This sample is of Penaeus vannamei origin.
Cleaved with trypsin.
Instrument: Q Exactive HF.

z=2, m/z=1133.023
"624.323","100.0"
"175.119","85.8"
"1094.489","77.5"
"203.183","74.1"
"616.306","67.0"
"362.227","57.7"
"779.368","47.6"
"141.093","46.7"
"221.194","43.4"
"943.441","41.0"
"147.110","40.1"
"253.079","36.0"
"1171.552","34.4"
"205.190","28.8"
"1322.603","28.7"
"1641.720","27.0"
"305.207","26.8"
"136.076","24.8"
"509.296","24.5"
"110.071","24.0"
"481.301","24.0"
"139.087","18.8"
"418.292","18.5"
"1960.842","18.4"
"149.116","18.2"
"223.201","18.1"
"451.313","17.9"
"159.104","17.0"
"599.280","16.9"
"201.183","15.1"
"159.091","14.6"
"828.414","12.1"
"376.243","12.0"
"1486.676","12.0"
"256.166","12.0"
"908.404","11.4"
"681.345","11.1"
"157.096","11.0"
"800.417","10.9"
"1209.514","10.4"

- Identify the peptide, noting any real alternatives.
  1. [iTRAQ8plex]-GFDGFDLDWEYPGATDR (prob. 0.99)

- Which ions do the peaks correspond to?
  624.323 b3, 175.119 y1, 1094.489 y9, 616.306 y6, 362.227 b1, 779.368 y7, 943.441 b6, 1171.552 b8, 1322.603 y11, 1641.720 y14, 136.076 imm Y, 509.296 b2, 481.301 a2, 599.280 y6-17, 159.091 imm W, 828.414 b5, 1486.676 b10, 908.404 y8, 681.345 b4, 800.417 a5, 1209.514 y10